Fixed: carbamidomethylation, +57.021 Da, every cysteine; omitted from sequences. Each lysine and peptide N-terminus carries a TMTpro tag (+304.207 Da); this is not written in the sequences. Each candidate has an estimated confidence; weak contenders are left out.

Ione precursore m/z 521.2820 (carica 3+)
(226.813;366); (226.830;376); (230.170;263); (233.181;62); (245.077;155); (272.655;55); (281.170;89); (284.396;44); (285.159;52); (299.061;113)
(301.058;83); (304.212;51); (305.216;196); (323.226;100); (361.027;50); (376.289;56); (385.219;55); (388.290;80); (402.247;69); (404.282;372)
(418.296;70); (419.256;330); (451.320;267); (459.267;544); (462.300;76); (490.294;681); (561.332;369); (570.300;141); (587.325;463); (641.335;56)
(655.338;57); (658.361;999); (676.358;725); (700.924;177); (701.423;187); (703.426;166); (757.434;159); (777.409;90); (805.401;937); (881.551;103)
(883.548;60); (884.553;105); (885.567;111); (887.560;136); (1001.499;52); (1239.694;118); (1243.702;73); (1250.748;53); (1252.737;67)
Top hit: NAADEVAQGNLR (confident)
Chemical formula: C58[13C]7H109N19[15N]2O23
Calculated mass: 1560.8181 Da
Precursor mass error: +3.9 ppm
Matched intensity: 61%
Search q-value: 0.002
Neutral mass: 1560.824 Da
Residues the ladder does not order: N10-R12
Peak assignments: 245.077 int. DE | 305.216 whole tag | 385.219 y3-NH3 | 402.247 y3 | 419.256 b1 | 459.267 y4 | 462.300 a2 | 490.294 b2 | 561.332 b3 | 570.300 y5-NH3 | 587.325 y5 | 641.335 y6-NH3 | 658.361 y6 | 676.358 b4 | 757.434 y7 | 777.409 a5 | 805.401 b5 | 1001.499 y9

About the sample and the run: The peptides come from proteins digested with trypsin. Spectra were acquired on Orbitrap Fusion Lumos.